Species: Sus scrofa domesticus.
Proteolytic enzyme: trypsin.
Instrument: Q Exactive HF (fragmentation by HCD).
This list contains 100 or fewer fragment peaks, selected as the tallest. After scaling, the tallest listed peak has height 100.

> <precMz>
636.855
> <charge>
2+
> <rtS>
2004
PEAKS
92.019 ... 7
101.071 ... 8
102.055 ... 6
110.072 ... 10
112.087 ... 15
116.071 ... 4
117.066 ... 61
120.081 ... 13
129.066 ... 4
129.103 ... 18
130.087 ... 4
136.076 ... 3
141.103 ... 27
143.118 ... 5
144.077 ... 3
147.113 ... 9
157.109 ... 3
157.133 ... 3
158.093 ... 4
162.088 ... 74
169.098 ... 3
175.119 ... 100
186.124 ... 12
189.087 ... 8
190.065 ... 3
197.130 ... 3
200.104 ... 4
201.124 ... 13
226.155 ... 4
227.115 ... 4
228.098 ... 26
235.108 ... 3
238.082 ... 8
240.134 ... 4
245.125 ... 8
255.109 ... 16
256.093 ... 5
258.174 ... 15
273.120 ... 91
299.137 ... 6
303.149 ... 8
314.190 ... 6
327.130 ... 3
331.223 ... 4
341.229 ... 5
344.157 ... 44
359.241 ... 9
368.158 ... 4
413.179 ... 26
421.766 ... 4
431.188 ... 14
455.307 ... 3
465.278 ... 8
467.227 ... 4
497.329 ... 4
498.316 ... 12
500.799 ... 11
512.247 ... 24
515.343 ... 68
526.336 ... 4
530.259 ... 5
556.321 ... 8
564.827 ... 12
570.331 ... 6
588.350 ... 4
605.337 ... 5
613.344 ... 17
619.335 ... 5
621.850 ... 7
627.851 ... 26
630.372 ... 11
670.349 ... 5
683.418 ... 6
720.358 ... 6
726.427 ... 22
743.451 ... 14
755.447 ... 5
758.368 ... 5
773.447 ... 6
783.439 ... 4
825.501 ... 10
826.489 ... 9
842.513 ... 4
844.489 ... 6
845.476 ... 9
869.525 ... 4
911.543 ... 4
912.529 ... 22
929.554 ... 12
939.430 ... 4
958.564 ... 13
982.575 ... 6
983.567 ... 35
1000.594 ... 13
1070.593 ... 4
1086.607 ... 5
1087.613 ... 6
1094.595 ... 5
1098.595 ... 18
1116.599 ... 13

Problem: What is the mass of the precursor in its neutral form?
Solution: Taking the proton mass 1.00728 off the m/z and then multiplying by 2 gives 1271.695 Da.

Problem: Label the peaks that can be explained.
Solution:
Imm-Q	101.071
Imm-R-NH3	112.087
a1	117.066
y1-H2O	157.109
y1-NH3	158.093
y1	175.119
internal QA	200.104
a2	245.125
b2-H2O	255.109
b2-NH3	256.093
b2	273.120
y2-NH3	314.190
b3-NH3	327.130
y2	331.223
internal AIR	341.229
b3	344.157
b4-H2O	413.179
y7++	421.766
b4	431.188
y8++	465.278
y4-H2O	497.329
y4-NH3	498.316
y9++	500.799
b5-H2O	512.247
y4	515.343
b5	530.259
y10-NH3++	556.321
y10++	564.827
y5-NH3	613.344
precursor-H2O++	627.851
y5	630.372
y6-NH3	726.427
y6	743.451
b7	758.368
y7-NH3	825.501
y7	842.513
y8-H2O	911.543
y8-NH3	912.529
y8	929.554
y9-H2O	982.575
y9-NH3	983.567
y9	1000.594
a10	1070.593
b10	1098.595

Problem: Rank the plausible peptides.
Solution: [Carbamidomethyl]-SQASVLDAIRR (prob. 0.90)

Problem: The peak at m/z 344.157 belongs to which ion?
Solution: Peak at m/z 344.157, assigned b3: the first 3 residues (SQA), charge 1+.